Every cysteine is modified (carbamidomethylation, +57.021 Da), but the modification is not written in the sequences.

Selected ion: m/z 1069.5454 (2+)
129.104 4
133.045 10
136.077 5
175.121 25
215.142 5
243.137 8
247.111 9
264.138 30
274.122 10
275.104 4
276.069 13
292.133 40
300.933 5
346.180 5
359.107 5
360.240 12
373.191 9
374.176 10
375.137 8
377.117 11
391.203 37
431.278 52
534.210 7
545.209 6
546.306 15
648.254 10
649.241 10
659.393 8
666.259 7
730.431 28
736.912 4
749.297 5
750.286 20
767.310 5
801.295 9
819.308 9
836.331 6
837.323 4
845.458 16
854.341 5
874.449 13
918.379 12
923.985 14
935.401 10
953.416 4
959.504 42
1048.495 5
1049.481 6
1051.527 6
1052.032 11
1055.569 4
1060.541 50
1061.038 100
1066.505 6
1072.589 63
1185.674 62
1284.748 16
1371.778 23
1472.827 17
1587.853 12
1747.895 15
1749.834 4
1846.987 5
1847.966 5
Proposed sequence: QYVCDTSVILNDALDAGKR (prob. 0.99)
Calculated monoisotopic mass: 2137.0474 Da | Mass error: +13.5 ppm | Intensity explained: 90% | Backbone bonds with an ion: 16 of 18 | Neutral mass: 2137.076 Da | Order taken from the database: Q1-Y2, G17-K18
Identified fragments:
129.104 4 ?
133.045 10 immonium C(cam)
136.077 5 immonium Y
175.121 25 y1
215.142 5 ?
243.137 8 ?
247.111 9 ?
264.138 30 a2
274.122 10 b2-18
275.104 4 b2-17
276.069 13 internal CD
292.133 40 b2
300.933 5 ?
346.180 5 ?
359.107 5 internal CDT-18
360.240 12 y3
373.191 9 b3-18
374.176 10 b3-17
375.137 8 internal VCD
377.117 11 internal CDT
391.203 37 b3
431.278 52 y4
534.210 7 b4-17
545.209 6 ?
546.306 15 y5
648.254 10 b5-18
649.241 10 b5-17
659.393 8 y6
666.259 7 b5
730.431 28 y7
736.912 4 y14(2+)
749.297 5 b6-18
750.286 20 b6-17
767.310 5 b6
801.295 9 ?
819.308 9 ?
836.331 6 b7-18
837.323 4 b7-17
845.458 16 y8
854.341 5 b7
874.449 13 y16(2+)
918.379 12 ?
923.985 14 y17(2+)
935.401 10 b8-18
953.416 4 b8
959.504 42 y9
1048.495 5 b9-18
1049.481 6 b9-17
1051.527 6 ?
1052.032 11 ?
1055.569 4 y10-17
1060.541 50 precursor-18(2+)
1061.038 100 precursor-17(2+)
1066.505 6 b9
1072.589 63 y10
1185.674 62 y11
1284.748 16 y12
1371.778 23 y13
1472.827 17 y14
1587.853 12 y15
1747.895 15 y16
1749.834 4 ?
1846.987 5 ?
1847.966 5 ?

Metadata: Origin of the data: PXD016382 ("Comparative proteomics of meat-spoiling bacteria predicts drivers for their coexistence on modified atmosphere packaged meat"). Sample details: material: bacterial cells; medium: meat simulation medium; time: exponential growth phase. Peptides were produced with trypsin as the protease. Acquired on Q Exactive HF-X with HCD.